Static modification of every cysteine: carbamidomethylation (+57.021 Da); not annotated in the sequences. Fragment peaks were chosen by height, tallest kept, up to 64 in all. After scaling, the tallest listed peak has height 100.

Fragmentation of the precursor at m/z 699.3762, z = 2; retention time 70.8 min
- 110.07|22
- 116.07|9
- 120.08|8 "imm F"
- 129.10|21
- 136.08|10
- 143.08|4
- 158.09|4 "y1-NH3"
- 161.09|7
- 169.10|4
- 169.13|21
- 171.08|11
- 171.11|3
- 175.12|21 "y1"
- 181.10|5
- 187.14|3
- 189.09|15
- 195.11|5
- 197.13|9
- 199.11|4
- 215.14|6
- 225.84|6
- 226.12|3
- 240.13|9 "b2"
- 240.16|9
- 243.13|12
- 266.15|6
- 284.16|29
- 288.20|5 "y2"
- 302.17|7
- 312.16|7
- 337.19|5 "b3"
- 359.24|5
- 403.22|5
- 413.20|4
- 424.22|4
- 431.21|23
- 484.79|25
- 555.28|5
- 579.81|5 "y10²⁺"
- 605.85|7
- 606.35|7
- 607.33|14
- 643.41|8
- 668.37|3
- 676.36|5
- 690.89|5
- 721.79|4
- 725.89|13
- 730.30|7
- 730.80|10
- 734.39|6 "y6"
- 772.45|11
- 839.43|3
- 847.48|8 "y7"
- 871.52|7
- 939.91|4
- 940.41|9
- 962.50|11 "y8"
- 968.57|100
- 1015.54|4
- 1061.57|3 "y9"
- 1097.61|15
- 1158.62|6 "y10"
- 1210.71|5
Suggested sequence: [Glu->pyro-Glu]-EKPVDLQNFGLR (confidence 0.70)
Precursor neutral mass: 1396.738 Da

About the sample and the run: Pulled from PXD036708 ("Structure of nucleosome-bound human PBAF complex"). Sampled organism(s): Homo sapiens. Conditions of this sample: strain: Expi293F; material: purified recombinant PBAF complex bound to acetylated nucleosome; treatment: DSS cross-linking with ADP-BeF3. Digestion was done with trypsin. Precursors were fragmented using HCD; instrument: Q Exactive.